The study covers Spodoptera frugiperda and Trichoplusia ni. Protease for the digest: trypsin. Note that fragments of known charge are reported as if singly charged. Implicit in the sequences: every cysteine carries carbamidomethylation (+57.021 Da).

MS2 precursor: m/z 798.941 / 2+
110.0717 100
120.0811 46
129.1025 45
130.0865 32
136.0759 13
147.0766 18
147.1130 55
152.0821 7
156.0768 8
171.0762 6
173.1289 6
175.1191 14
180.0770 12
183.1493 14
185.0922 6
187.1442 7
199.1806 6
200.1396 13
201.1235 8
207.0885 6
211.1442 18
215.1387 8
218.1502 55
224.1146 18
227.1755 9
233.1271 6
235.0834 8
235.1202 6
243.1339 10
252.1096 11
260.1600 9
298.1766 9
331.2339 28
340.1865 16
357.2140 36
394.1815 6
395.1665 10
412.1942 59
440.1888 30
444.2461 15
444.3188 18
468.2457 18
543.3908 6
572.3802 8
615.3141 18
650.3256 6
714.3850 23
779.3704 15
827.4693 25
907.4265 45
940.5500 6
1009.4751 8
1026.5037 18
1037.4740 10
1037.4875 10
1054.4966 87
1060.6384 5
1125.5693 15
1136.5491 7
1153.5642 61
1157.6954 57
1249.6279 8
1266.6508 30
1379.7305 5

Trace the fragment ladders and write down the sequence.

The precursor ion at m/z 798.941 carries charge 2+, so its neutral mass is 1595.867 Da.

y series (read from the C-terminus; start 19.018, water plus a proton):
y1 147.1130: +128.0952 = K
y2 218.1502: +71.0372 = A
y3 331.2339: +113.0837 = L/I
y4 444.3188: +113.0849 = L/I
y5 543.3908: +99.0720 = V
y? 1060.6384: +517.2476 = a gap that this step does not resolve
y? 1157.6954: +97.0570 = P
Gap between the last y ion and the whole peptide (MH+): 439.18 = a gap that this step does not resolve

b ions: N-terminus first, starting mass one proton (1.007):
b? 440.1888: +439.1815 = a gap that this step does not resolve
b? 650.3256: +210.1368 = a gap, perhaps L/I + P
b? 779.3704: +129.0448 = E
b? 907.4265: +128.0561 = Q
b? 1054.4966: +147.0701 = F
b? 1153.5642: +99.0676 = V
b? 1266.6508: +113.0866 = L/I
b? 1379.7305: +113.0797 = L/I
The whole peptide (MH+ - H2O) lies 199.13 above the last b ion, matching a gap, perhaps A + K

Between the cleavages of b 650.3256 and y 1060.6384, by the precursor mass: 113.08 = L/I

What the steps support is [439.1815]PLEQFVLLAK; they leave the rest open. L = Leu or Ile.

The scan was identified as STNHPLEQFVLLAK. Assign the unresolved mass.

439.1815: STNH, 439.182 by calculation
Its calculated mass is 1595.867 Da, and the precursor gives 1595.867.

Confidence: 99%
Ion assignments: 110.0717 is imm H, 120.0811 is imm F, 129.1025 is y1-H2O+, 130.0865 is y1-NH3+, 147.1130 is y1+, 171.0762 is b2-H2O+, 183.1493 is int PL-CO, 199.1806 is int LL-CO, 200.1396 is y2-H2O+, 201.1235 is y2-NH3+, 211.1442 is int PL, 215.1387 is int LE-CO, 218.1502 is y2+, 224.1146 is int NH-CO, 227.1755 is int LL, 235.1202 is int HP, 243.1339 is int LE, 252.1096 is int NH, 331.2339 is y3+, 340.1865 is int PLE, 412.1942 is a4+, 440.1888 is b4+, 444.3188 is y4+, 468.2457 is int PLEQ, 543.3908 is y5+, 615.3141 is int PLEQF, 650.3256 is b6+, 714.3850 is int PLEQFV, 779.3704 is b7+, 907.4265 is b8+, 1026.5037 is a9+, 1037.4740 is b9-NH3+, 1054.4966 is b9+, 1060.6384 is y9+, 1125.5693 is a10+, 1153.5642 is b10+, 1157.6954 is y10+, 1249.6279 is b11-NH3+, 1266.6508 is b11+, 1379.7305 is b12+